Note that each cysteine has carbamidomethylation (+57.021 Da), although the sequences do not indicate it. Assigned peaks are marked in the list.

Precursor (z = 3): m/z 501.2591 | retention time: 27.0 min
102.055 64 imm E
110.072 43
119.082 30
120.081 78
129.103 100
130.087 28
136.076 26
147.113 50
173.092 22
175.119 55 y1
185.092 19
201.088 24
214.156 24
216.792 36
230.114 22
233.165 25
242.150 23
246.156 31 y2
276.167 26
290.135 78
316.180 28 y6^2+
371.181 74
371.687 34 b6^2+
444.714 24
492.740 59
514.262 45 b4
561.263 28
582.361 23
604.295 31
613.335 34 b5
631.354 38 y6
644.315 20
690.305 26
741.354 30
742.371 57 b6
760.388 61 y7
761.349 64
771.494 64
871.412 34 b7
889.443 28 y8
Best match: REEVVEEGAKEAR
Conf.: very high
Monoisotopic mass: 1500.7532 Da; Precursor mass error: +1.5 ppm; Matched intensity: 32%; Backbone bonds with an ion: 6 of 12; Species: Homo sapiens

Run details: Species: Homo sapiens. Cleaved with trypsin. Instrument and fragmentation method: Q Exactive HF, HCD.